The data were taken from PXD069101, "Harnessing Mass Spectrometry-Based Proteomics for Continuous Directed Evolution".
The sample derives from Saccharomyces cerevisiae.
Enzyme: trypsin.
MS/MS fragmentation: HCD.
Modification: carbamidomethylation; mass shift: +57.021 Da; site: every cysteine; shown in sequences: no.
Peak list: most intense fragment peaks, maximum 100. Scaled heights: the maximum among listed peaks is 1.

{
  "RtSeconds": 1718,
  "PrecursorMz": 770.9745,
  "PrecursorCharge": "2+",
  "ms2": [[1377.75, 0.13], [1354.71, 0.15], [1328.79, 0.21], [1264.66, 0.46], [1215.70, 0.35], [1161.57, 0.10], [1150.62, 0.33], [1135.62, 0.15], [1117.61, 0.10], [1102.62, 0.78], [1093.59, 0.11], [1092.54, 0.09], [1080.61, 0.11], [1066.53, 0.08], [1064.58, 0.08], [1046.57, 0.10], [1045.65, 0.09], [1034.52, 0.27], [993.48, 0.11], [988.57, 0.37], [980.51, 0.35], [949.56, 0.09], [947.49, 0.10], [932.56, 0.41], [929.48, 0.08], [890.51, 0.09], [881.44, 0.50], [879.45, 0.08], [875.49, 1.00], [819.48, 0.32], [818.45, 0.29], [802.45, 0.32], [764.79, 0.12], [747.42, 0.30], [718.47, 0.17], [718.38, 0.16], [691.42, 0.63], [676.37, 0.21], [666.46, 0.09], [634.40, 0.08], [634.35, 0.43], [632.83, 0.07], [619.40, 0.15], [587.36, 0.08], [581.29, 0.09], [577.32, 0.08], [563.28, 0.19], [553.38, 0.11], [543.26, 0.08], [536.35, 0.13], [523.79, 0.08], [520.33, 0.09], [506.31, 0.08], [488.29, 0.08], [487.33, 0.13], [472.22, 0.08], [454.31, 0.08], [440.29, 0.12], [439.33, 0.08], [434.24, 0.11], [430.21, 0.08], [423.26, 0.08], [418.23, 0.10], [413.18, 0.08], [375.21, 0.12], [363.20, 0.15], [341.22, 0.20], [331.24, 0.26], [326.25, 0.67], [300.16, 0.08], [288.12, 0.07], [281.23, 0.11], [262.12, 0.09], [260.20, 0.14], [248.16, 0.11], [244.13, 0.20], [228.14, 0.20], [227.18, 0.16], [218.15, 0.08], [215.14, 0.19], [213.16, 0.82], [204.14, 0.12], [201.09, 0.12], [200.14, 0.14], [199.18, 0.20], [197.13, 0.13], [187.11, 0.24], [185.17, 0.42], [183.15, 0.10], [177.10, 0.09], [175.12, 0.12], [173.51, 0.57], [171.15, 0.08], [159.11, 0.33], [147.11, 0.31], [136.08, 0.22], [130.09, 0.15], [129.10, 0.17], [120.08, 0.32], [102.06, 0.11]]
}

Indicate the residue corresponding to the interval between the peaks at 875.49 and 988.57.
Gap: 113.08 | Match: leucine or isoleucine (L/I) | Residue mass: 113.08

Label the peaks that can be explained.
102.06 immonium E; 129.10 y1-H2O+; 130.09 y1-NH3+; 147.11 y1+; 185.17 a2+; 213.16 b2+; 248.16 y2+; 326.25 b3+; 341.22 internal-LIN; 439.33 b4+; 454.31 internal-LLIN; 536.35 b5-NH3+; 553.38 b5+; 577.32 y5+; 634.35 y6+; 666.46 b6+; 875.49 y9+; 988.57 y10+; 1102.62 y11+; 1215.70 y12+; 1328.79 y13+

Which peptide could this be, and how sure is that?
VLLINLGAIGSEITK - 99%

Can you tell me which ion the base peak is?
The identity of the m/z 875.49 peak is y9+: the last 9 residues (GAIGSEITK), charge 1+.

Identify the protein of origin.
DNA damage tolerance protein RHC31 (AOS1, Q06624), residues 36 to 50.

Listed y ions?
y1, y2, y5, y6, y9, y10, y11, y12 and y13.